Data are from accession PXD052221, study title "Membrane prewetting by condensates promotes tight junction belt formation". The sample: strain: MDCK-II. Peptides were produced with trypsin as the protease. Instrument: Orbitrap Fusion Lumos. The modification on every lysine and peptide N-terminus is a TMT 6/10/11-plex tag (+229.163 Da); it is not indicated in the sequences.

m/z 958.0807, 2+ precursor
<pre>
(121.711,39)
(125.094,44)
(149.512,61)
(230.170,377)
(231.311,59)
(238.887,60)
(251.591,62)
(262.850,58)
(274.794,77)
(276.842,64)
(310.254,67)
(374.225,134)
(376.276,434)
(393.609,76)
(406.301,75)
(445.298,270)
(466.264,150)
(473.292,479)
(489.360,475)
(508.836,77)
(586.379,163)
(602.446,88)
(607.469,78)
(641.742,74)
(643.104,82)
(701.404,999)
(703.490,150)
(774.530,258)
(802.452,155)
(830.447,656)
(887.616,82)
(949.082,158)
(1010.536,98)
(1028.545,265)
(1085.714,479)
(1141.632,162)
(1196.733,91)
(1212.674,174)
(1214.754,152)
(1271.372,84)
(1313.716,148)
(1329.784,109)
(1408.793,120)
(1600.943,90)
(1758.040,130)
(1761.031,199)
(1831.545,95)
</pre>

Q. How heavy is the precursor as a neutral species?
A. 1914.147 Da, calculated as (m/z − 1.00728) × 2.

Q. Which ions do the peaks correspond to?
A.
y1 +K 376.276
y2 +L 489.360
y3 +I 602.446
y4 +T 703.490
y5 +A 774.530
y6 +I 887.616
y8 +PT 1085.714
y9 +E 1214.754
y10 +D 1329.784
b2 +SG 374.225
b3 +V 473.292
b4 +L 586.379
b5 +D 701.404
b6 +E 830.447
b8 +PT 1028.545
b9 +I 1141.632
b10 +A 1212.674
b11 +T 1313.716
b8-H2O 1010.536
b12-H2O 1408.793
a3 445.298
a6 802.452
precursor-H2O²⁺ 949.082
tag ion 230.170

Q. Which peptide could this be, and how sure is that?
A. SGVLDEPTIATILK
Confidence: 0.99
Also possible: none

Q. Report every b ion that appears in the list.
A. b2, b3, b4, b5, b6, b8, b9, b10 and b11.

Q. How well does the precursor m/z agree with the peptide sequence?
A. Against the calculated m/z of 958.0794, the error is +1.3 ppm.

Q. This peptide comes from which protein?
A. Serine/threonine-protein kinase OSR1 (OXSR1, A0A8P0NZQ8), residues 115 to 128.